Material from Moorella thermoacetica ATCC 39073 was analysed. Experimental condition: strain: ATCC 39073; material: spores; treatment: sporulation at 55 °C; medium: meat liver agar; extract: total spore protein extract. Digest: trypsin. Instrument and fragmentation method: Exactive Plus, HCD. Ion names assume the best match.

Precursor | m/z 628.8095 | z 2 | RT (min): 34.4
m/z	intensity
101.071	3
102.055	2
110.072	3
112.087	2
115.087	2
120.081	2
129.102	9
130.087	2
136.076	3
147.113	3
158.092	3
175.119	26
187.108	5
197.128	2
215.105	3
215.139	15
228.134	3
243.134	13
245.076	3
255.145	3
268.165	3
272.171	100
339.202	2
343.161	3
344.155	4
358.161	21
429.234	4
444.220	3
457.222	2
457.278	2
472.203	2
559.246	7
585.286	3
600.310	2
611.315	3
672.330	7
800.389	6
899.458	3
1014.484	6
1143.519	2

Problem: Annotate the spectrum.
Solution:
- y1 +R, 175.12
- y2 +P, 272.17
- y4 +GD, 444.22
- y5 +N(+0.98), 559.25
- y6 +L, 672.33
- y7 +Q, 800.39
- y8 +V, 899.46
- y9 +D, 1014.48
- y10 +E, 1143.52
- b2 +IE, 243.13
- b3 +D, 358.16
- b5 +VQ, 585.29
- y1-NH3, 158.09
- y2-NH3, 255.15
- a2, 215.14
- VQ internal, 228.13
- ED internal, 245.08
- DVQ internal, 343.16
- EDVQ internal, 472.20
- imm Q, 101.07
- imm E, 102.06
- imm R-NH3, 112.09

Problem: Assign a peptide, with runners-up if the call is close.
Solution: IEDVQLN(+0.98)GDPR
Chance of being right: 0.99

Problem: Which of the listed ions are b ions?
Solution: b2, b3 and b5.